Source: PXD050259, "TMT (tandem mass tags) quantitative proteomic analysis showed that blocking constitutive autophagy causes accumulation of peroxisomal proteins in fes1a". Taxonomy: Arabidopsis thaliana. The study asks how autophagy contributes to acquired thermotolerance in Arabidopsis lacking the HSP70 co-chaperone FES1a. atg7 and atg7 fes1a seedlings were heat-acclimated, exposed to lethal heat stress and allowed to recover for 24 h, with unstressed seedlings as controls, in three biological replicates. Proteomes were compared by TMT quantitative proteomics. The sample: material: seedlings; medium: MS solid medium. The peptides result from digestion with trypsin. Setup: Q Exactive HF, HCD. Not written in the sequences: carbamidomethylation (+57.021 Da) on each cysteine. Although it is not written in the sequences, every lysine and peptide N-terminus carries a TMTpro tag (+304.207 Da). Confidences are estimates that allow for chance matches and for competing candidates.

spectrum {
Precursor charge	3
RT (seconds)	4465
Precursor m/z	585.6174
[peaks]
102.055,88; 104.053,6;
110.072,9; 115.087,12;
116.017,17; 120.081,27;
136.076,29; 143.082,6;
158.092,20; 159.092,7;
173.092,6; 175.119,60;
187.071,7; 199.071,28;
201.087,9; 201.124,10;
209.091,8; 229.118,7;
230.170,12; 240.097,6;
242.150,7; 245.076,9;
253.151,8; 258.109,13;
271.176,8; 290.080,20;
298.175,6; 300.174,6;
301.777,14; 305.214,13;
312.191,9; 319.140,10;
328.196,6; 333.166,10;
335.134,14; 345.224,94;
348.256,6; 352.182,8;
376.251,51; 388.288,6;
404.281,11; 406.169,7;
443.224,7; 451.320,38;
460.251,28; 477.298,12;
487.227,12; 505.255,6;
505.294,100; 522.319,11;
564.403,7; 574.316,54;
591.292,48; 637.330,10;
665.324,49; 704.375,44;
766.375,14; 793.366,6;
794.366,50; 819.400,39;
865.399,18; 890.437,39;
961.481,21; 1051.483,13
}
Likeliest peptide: AECEAADLMDGLR
ID confidence: 99%
Other contenders: n/a
Mass error: +0.2 ppm
Bond coverage: 11 of 12
Measured neutral mass: 1753.830 Da
Residues whose order the peaks leave open: G11-L12
Ions assigned: 102.055 immonium E; 104.053 immonium M; 115.087 AA-CO internal; 143.082 AA internal; 158.092 y1-NH3; 173.092 EA-CO internal; 175.119 y1; 187.071 AD internal; 201.087 EA internal; 201.124 DL-CO internal; 229.118 DL internal; 258.109 AAD internal; 271.176 y2-NH3; 290.080 EC internal; 305.214 cleaved tag; 328.196 y3-NH3; 345.224 y3; 348.256 a1; 376.251 b1; 443.224 y4-NH3; 460.251 y4; 477.298 a2; 505.294 b2; 591.292 y5; 637.330 a3; 665.324 b3; 704.375 y6; 766.375 a4; 794.366 b4; 819.400 y7; 865.399 b5; 890.437 y8; 961.481 y9